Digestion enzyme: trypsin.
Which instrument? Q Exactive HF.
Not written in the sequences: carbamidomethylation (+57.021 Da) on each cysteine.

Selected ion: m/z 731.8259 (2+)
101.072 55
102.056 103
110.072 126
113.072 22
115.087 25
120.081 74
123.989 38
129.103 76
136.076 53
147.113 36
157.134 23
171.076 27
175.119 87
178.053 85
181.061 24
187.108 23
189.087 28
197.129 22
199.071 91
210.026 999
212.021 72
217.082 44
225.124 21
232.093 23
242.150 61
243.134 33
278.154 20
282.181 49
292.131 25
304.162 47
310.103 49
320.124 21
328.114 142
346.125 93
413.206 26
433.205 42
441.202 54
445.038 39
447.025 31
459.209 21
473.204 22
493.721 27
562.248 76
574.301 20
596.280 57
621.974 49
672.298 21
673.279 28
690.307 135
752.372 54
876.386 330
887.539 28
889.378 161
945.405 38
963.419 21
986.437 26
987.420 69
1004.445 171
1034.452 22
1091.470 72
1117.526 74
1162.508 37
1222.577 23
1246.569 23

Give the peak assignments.
175.12 = y1 +R, 304.16 = y2 +E, 433.21 = y3 +E, 562.25 = y4 +E, 690.31 = y5 +Q, 876.39 = y6 +W, 1004.45 = y7 +Q, 1117.53 = y8 +L, 1246.57 = y9 +E, 217.08 = b2 +ES, 346.13 = b3 +E, 459.21 = b4 +L, 672.30 = y5-H2O, 673.28 = y5-NH3, 986.44 = y7-H2O, 987.42 = y7-NH3, 493.72 = y7-H2O(2+), 199.07 = b2-H2O, 328.11 = b3-H2O, 441.20 = b4-H2O, 102.06 = a1, 189.09 = a2, 101.07 = Q immonium

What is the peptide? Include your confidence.
ESELQWQEEER (prob. 99%)

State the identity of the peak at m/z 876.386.
The ion y6 accounts for m/z 876.386: the last 6 residues (WQEEER), charge 1+.

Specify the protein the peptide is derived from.
Trichohyalin (TCHH, Q07283), residues 743 to 753.

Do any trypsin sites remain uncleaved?
No, none.

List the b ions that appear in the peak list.
b2, b3 and b4.